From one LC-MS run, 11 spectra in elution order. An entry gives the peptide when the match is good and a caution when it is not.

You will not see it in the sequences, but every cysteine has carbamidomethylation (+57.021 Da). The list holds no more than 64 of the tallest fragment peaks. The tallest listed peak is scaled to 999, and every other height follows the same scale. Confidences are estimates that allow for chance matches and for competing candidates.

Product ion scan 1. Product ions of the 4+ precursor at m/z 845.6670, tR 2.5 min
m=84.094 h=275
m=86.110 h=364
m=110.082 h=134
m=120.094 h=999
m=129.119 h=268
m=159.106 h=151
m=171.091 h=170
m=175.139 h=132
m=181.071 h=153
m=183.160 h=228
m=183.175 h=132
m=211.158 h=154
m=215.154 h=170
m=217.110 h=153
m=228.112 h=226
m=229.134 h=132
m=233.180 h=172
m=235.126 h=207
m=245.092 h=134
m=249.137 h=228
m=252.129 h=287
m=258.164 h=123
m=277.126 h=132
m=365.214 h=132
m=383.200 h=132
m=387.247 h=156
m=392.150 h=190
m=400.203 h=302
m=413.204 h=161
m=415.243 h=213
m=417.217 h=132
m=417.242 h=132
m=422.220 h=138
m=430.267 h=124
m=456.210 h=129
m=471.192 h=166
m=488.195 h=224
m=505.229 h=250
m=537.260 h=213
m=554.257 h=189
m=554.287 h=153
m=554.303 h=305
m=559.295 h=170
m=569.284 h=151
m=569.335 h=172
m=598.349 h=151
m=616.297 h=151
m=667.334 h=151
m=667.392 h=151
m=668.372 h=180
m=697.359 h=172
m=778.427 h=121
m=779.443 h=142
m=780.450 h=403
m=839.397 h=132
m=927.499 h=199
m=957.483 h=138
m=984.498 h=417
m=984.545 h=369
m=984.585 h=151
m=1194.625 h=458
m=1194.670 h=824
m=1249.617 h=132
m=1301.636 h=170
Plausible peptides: {"KEDDKVEITSGVFEDFSTGTPIGFLIHNQR": "fairly high"}
Annotated peaks: 392.150: FED internal, 400.203: y3-NH3, 417.217: y3, 488.195: b4, 537.260: y4-NH3, 554.287: y4, 616.297: b5, 668.372: y12-NH3++, 697.359: b6-H2O, 780.450: y6, 927.499: y7, 957.483: b8, 984.545: y8, 1194.670: y10, 1301.636: b12

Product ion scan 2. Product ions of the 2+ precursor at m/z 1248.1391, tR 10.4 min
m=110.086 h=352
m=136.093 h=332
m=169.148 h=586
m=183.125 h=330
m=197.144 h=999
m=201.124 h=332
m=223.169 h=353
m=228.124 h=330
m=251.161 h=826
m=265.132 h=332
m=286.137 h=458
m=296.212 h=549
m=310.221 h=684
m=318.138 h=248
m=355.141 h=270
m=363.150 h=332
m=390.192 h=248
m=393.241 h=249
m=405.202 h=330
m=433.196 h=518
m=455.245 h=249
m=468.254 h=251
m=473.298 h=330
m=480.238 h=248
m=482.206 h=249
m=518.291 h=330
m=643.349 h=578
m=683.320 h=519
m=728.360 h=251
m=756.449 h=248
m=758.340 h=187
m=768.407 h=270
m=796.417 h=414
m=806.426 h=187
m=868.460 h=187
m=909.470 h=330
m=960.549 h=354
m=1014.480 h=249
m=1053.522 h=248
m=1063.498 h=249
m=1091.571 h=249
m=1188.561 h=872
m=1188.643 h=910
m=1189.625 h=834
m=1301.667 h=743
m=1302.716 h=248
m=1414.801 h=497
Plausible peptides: {"VPVIYEENHLLPMGFIHLAFR": "fairly high"}
Annotated peaks: 433.196: PMGF internal, 455.245: GFIH internal, 643.349: y5, 756.449: y6, 768.407: b13++, 960.549: y8, 1063.498: b9-H2O, 1091.571: y9, 1188.643: y10, 1189.625: y20-H2O++, 1301.667: y11, 1414.801: y12

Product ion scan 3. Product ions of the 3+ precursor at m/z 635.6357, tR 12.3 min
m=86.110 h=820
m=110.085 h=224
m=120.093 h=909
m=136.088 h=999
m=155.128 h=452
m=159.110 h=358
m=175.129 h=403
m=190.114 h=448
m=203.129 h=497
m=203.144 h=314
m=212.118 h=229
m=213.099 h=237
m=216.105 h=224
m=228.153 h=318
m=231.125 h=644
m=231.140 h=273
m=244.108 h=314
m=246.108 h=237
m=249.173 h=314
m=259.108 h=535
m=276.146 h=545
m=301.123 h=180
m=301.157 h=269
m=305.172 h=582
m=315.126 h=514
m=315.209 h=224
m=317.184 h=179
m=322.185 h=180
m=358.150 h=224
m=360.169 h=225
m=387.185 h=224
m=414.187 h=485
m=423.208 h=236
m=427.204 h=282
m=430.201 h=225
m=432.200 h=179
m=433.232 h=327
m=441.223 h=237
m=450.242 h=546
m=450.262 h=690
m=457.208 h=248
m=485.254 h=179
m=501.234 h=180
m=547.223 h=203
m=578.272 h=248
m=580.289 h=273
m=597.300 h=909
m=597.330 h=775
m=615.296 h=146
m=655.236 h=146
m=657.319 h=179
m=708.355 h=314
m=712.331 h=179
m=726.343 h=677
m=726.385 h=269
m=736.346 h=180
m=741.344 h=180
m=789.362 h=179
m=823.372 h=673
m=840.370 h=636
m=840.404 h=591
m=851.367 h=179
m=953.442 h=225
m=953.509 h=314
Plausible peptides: {"VMNSVEEYLNEFGAFR": "high"}
Annotated peaks: 203.129: a2, 213.099: b2-H2O, 231.125: b2, 301.157: NSV internal, 305.172: y2-NH3, 322.185: y2, 414.187: b4-H2O, 423.208: FGAF internal, 430.201: NSVE internal, 432.200: b4, 433.232: y4-NH3, 450.242: y4, 580.289: y5-NH3, 597.300: y5, 708.355: y6-H2O, 726.343: y6, 789.362: b7, 823.372: y7-NH3, 840.404: y7, 953.509: y8

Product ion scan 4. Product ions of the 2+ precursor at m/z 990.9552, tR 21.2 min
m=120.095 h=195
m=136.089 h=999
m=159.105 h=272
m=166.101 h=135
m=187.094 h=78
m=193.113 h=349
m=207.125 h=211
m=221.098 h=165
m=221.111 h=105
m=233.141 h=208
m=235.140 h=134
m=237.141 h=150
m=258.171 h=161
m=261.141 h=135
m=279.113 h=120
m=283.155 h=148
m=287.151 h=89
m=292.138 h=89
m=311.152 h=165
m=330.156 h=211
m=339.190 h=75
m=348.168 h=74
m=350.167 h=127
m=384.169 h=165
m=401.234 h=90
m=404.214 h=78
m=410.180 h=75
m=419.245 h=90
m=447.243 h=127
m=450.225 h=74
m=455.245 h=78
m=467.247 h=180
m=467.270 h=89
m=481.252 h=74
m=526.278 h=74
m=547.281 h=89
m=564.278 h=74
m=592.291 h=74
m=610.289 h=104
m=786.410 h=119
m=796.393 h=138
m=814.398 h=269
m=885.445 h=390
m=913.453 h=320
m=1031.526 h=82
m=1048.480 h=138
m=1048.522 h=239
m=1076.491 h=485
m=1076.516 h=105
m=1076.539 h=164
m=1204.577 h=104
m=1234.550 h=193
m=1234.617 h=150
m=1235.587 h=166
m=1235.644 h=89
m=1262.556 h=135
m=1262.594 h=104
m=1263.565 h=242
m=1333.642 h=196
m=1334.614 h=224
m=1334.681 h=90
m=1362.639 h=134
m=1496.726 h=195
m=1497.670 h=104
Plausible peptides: {"YFRPYSVYWVYGYAF": "fairly high"}
Annotated peaks: 283.155: a2, 450.225: b3-NH3, 467.247: b3, 547.281: b4-NH3, 564.278: b4, 796.393: b6-H2O, 814.398: b6, 913.453: b7, 1048.522: a8, 1076.516: b8, 1262.594: b9, 1496.726: y12-H2O

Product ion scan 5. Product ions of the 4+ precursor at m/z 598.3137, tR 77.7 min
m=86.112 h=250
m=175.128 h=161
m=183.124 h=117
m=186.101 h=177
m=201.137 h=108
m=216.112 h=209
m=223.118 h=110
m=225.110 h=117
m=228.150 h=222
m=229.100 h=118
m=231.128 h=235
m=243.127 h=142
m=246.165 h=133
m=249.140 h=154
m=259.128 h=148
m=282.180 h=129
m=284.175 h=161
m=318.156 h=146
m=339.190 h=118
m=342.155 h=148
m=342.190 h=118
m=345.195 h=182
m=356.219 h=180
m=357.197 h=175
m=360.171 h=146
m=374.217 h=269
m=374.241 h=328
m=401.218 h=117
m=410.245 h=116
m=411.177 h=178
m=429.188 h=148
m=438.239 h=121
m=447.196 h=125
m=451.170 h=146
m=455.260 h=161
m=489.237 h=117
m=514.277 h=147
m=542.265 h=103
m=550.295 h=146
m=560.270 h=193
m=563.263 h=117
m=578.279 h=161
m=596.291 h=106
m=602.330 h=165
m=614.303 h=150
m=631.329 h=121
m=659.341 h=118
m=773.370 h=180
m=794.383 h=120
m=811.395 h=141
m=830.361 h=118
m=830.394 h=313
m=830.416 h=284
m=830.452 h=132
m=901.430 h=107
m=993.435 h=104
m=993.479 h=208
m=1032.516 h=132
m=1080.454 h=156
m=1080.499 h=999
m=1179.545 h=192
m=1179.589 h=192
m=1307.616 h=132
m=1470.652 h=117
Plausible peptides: {"GLGNILSNMVYEESLNNNAIPK": "low"}
Annotated peaks: 342.190: b4, 438.239: b5-NH3, 455.260: b5, 550.295: y10++, 811.395: y14++

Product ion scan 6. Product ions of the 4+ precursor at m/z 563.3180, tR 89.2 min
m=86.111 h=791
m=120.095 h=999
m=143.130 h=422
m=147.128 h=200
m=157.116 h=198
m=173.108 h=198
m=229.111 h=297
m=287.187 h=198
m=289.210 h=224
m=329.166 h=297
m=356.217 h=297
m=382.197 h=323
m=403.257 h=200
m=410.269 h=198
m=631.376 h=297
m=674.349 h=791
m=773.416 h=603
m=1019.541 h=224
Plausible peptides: {"GLNNIYTATVLAFVVGAQEAAK": "low"}
Annotated peaks: 329.166: y7-NH3++, 674.349: y7, 773.416: y8, 1019.541: y10

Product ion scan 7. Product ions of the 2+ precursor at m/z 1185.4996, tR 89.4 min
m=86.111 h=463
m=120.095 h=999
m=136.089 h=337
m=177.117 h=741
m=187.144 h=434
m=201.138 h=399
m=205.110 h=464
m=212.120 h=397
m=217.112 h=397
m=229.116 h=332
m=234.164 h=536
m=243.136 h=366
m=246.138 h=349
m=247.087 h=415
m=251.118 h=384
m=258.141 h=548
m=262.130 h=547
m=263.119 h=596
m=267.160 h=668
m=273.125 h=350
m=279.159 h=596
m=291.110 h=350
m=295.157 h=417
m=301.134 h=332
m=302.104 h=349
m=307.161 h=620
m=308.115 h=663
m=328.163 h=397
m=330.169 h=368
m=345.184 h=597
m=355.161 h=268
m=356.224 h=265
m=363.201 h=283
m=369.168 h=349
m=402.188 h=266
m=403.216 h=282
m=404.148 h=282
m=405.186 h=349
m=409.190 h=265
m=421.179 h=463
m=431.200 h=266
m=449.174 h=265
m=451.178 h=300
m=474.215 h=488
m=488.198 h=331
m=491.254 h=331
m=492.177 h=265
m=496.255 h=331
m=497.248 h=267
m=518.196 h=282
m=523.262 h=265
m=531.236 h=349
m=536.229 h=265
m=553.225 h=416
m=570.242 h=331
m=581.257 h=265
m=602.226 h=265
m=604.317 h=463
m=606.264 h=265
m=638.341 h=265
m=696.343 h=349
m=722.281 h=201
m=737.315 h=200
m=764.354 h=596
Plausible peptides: {"GFMDFFNSVDADIFCIQESK": "fairly high"}
Annotated peaks: 217.112: y2-NH3, 345.184: y3-H2O, 363.201: y3, 451.178: b4, 474.215: y4-NH3, 491.254: y4, 604.317: y5, 764.354: y6

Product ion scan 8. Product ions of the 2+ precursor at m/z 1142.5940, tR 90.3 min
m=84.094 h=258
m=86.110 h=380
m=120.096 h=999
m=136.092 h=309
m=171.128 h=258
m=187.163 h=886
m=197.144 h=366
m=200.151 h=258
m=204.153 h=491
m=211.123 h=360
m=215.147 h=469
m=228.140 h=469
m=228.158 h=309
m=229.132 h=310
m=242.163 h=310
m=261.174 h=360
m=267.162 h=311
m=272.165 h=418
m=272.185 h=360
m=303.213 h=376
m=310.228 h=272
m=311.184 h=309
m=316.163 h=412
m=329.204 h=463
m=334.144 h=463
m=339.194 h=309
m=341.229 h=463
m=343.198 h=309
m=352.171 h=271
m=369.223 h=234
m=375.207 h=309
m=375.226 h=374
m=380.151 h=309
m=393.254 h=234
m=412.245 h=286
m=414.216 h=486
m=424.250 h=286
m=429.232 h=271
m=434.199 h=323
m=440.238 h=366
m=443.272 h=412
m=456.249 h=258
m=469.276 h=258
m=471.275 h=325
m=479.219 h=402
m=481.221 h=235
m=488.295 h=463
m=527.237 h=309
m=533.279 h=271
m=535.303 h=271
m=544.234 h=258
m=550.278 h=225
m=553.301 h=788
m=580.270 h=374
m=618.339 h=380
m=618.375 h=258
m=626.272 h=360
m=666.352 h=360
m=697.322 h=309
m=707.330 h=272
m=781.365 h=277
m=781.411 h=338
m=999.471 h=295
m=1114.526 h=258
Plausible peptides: {"TIGALNLFLNIDAFYTDVVGK": "fairly high"}
Annotated peaks: 215.147: b2, 272.165: b3, 303.213: y3, 343.198: b4, 553.301: b6-NH3, 618.339: y6, 781.411: y7, 1114.526: y10

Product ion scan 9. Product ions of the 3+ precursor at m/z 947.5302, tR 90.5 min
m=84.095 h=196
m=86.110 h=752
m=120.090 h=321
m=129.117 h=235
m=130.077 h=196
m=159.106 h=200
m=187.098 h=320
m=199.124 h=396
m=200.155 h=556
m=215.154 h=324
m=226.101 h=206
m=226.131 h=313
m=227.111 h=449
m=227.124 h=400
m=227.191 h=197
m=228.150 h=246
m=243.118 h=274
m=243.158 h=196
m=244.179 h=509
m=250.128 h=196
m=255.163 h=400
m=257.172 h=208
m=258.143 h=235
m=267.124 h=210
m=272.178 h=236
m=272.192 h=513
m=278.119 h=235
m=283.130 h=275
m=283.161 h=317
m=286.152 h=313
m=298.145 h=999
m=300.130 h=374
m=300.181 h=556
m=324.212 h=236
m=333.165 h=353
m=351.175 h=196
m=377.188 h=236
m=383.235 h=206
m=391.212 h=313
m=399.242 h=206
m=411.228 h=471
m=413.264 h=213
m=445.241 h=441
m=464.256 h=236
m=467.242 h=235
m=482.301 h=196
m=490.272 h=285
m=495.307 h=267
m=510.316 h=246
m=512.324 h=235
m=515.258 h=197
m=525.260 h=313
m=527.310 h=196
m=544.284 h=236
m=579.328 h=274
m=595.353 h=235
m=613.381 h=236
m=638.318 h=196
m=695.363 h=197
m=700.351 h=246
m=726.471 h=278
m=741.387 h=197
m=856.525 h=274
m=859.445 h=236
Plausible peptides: {"WLLNQGFLPEAIVNYLITIGNKVPK": "low"}
Annotated peaks: 244.179: y2, 272.178: a2, 300.181: b2, 413.264: b3, 527.310: b4, 638.318: b5-NH3, 695.363: b6-NH3, 856.525: y8, 859.445: b7

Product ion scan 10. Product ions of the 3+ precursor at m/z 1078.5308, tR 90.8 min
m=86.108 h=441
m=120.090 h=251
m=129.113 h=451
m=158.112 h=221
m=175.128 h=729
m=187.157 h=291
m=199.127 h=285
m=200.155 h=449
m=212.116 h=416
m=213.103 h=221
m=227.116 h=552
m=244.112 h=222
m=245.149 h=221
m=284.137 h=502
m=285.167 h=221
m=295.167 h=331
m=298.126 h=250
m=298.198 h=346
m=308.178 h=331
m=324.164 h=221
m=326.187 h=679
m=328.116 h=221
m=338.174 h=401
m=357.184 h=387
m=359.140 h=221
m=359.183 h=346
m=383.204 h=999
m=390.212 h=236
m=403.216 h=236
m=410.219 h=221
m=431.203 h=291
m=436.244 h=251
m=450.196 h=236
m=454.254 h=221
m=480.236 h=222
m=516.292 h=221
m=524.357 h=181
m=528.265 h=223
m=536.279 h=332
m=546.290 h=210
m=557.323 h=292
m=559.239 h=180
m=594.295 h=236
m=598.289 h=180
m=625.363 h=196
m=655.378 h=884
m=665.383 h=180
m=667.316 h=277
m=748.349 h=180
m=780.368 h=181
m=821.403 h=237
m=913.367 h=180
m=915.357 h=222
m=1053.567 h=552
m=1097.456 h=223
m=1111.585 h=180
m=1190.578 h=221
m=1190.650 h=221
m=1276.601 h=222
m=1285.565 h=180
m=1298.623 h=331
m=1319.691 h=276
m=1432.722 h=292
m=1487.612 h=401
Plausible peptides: {"[-17.0265]-QTIGADLPEGFQTAEFLLEHGLIDMIVHR": "fairly high"}
Annotated peaks: 129.113: immonium R, 383.204: b4, 655.378: y5, 1053.567: y9, 1190.650: y10, 1276.601: y22++, 1319.691: y11, 1432.722: y12

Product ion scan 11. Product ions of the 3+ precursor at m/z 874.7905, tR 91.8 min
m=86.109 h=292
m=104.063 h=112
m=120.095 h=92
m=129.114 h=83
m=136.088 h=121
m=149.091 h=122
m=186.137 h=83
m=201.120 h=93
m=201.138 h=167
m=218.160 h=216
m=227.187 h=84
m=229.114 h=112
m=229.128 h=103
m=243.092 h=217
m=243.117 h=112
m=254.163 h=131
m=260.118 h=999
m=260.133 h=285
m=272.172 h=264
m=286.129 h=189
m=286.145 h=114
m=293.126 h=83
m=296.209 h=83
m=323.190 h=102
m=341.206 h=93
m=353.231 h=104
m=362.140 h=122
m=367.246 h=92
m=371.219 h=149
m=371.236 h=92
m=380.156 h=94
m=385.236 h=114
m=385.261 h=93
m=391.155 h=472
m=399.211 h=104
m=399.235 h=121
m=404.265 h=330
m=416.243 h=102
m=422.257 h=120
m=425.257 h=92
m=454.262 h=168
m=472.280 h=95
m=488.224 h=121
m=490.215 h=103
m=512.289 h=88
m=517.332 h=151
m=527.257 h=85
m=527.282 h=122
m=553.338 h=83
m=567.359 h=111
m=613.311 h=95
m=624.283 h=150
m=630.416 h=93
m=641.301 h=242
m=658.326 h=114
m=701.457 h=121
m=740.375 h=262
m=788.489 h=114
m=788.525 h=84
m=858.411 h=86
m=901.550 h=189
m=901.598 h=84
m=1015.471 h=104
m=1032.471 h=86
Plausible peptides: {"MQMVPMGLQNVYESIISAILSVAK": "fairly high"}
Annotated peaks: 201.120: y2-NH3, 391.155: b3, 490.215: b4, 517.332: y5, 630.416: y6, 701.457: y7, 788.489: y8, 901.550: y9

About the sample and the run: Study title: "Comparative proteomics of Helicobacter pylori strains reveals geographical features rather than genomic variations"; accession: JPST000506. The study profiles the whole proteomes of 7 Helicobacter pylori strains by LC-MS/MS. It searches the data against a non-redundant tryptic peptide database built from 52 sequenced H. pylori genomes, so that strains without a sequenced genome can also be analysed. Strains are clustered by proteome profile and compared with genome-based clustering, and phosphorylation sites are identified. Conditions of this sample: organism: Helicobacter pylori. Protein cleavage by trypsin.